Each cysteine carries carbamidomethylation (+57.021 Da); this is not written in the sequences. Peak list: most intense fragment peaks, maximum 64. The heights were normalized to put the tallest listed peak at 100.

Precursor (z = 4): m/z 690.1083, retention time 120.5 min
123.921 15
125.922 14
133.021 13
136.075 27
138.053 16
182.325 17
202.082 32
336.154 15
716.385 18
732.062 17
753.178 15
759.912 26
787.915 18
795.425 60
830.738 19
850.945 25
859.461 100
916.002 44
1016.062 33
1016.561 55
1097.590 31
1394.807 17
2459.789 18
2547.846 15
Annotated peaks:
* 859.46 = y14++
* 795.43 = y13++
* 1016.56 = y17++ iso1
* 916.00 = y15++
* 1016.06 = y17++
* 202.08 = b2
* 1097.59 = y18++
* 136.08 = imm. Y
* 759.91 = y12++
* 850.95 = y14-NH3++
* 716.39 = y11++
* 732.06 = y18+++
Potential peptides:
#1 NSNTFYSLIQASNNQLRRLFNEK	probable, 90%
Modified residues: none
Theoretical neutral mass: 2756.3994 Da
Precursor mass error: +1.7 ppm
Explained intensity: 71%
From protein: Ecto-NOX disulfide-thiol exchanger 2-like (LOC113500355, A0A7E5W8F7)
Residues: 391-413
Protein's organism: Trichoplusia ni
Measured neutral mass: 2756.404 Da
Order taken from the database: N1-S2, N3-F5, S7-L8, N13-K23

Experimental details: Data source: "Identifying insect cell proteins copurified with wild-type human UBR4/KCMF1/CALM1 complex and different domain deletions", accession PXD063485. The material is from Trichoplusia ni. Conditions of this sample: strain: High Five cells; material: purified recombinant human UBR4/KCMF1/CALM1 complex with copurified insect proteins; extract: HisTrap affinity and size-exclusion purification. Digestion: trypsin. Spectra from Orbitrap Exploris 480, fragmentation method HCD.